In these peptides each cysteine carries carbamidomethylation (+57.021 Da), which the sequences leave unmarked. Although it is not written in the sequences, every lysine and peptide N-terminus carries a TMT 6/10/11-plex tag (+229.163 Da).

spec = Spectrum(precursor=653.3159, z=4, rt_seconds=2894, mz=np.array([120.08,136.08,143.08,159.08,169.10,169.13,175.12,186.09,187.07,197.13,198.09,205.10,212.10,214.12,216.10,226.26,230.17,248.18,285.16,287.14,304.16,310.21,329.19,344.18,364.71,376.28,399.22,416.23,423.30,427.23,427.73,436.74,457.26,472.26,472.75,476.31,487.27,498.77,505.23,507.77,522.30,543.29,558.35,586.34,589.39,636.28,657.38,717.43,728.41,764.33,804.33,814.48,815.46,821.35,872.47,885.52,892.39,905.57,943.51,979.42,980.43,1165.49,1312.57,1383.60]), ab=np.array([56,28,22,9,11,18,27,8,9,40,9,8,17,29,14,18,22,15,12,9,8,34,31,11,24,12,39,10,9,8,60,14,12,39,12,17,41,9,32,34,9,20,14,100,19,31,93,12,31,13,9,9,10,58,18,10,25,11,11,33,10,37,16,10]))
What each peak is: 120.08 = F immonium, 143.08 = int AA, 159.08 = int AS, 175.12 = y1, 186.09 = int GQ, 187.07 = int GE, 198.09 = int ASG-H2O, 205.10 = int FG, 214.12 = int AAA, 216.10 = int ASG, 230.17 = intact tag, 285.16 = int AAAA, 287.14 = y2-NH3, 304.16 = y2, 416.23 = b2, 487.27 = b3, 505.23 = y4, 558.35 = a4, 586.34 = b4, 636.28 = y5, 657.38 = b5, 728.41 = b6, 764.33 = y6, 804.33 = y7-NH3, 821.35 = y7, 872.47 = b8, 892.39 = y8, 943.51 = b9, 979.42 = y9, 1165.49 = y11, 1312.57 = y12, 1383.60 = y13
Proposed sequence: GEAVAASGAAAAAAFGESAGQMSNER
Match probability: 0.99
Not ruled out: none close
PTMs: only the fixed ones | Chemical formula: C104[13C]4H173N32[15N]O40S | Theoretical neutral mass: 2609.2343 Da | Intensity explained: 57% | Cleavages seen: 18 of 25 | Protein's organism: Homo sapiens | Precursor neutral mass: 2609.234 Da | Residues the ladder does not order: G1-E2, S7-G8, G16-E17, S23-N24

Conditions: Biological source: Homo sapiens. Sample conditions: strain: SaOS-2; material: osteosarcoma cells; tmt mix: MST4 overexpression and empty vector control, three replicates each. The digest was prepared with trypsin. Fragment spectra were generated by HCD and measured on Orbitrap Fusion.